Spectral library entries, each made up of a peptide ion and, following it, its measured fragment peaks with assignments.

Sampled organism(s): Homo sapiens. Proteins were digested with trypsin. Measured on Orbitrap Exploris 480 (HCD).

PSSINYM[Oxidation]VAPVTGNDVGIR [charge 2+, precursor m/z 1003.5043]
122.066:28|126.055:55|
127.585:30|133.065:94|
136.076:37 [imm(Y)]|138.055:159|
147.344:28|167.082:29 [b2-H2O]|
168.066:74|175.119:82 [y1]|
185.092:37 [b2]|186.076:51|
198.922:28|204.087:112|
227.291:532|227.299:999|
254.114:68 [b3-H2O]|272.124:165 [b3]|
274.091:31|302.747:28|
345.224:64 [y3]|357.213:83 [a4]|
366.139:68|367.197:85 [b4-H2O]|
373.336:30|385.208:91 [b4]|
424.580:28|425.148:52 [internal NYM[Oxidation]]|
444.293:107 [y4]|482.224:71 [b5-NH3]|
499.251:89 [b5]|524.218:40 [internal NYM[Oxidation]V]|
554.105:29|592.819:38|
617.289:28|644.656:30|
645.287:62 [b6-NH3]|662.316:157 [b6]|
730.385:91 [y7]|745.350:34 [b7-CH4SO]|
791.338:29 [b7-H2O]|792.324:59 [b7-NH3]|
809.351:61 [b7]|831.431:146 [y8]|
844.422:31 [b8-CH4SO]|895.847:31|
904.212:28|908.419:112 [b8]|
915.456:56 [b9-CH4SO]|961.444:56 [b9-H2O]|
963.004:36|963.493:33|
971.504:82 [p-CH4SO(2+)]|972.005:157 [p-CH4SO(2+) iso1]|
979.454:201 [b9]|989.438:29|
994.994:56 [p-NH3(2+)]|1022.431:31|
1027.552:935 [y10]|1098.589:635 [y11]|
1150.534:29|1175.579:41 [b11]|
1176.574:42 [b11 iso1]|1197.657:259 [y12]
ID confidence: near certain, 99%

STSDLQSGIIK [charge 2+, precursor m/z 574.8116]
129.102:58 [y1-H2O]|130.086:63 [y1-NH3]|
136.076:26|143.082:294|
147.113:171 [y1]|161.092:441 [a2]|
171.076:137 [b2-H2O]|175.119:37|
183.113:45|189.087:520 [b2]|
201.123:178 [internal DL-CO]|203.066:61 [internal SD]|
227.293:120|227.301:60|
229.118:61 [internal DL]|242.150:27 [internal LQ]|
258.109:135 [b3-H2O]|258.145:34 [internal SGI]|
260.197:146 [y2]|272.161:26|
298.141:37 [internal SDL-H2O]|316.150:37 [internal SDL]|
351.166:36|369.177:40|
370.180:40|371.229:30 [y7-NH3(2+)]|
373.136:68 [b4-H2O]|379.742:48 [y7(2+)]|
386.204:28 [internal LQSG]|391.146:90 [b4]|
430.303:76 [y4]|432.240:26|
444.209:26 [internal SDLQ]|468.209:33|
471.766:77 [y9-H2O(2+)]|476.236:31 [a5]|
480.772:32 [y9(2+)]|504.230:32 [b5]|
513.285:56|517.335:285 [y5]|
531.295:41 [y10(2+)]|532.284:53|
533.287:95|556.800:92|
565.806:130 [p-H2O(2+)]|627.384:38 [y6-H2O]|
628.366:105 [y6-NH3]|645.367:42|
645.395:315 [y6]|646.368:108|
647.374:198|701.346:40|
758.477:242 [y7]|760.458:26|
761.459:38|816.476:49|
817.479:79|818.482:82|
873.504:257 [y8]|917.523:52|
918.527:130|919.529:204|
942.526:46 [y9-H2O]|960.536:999 [y9]
ID confidence: near certain, 99%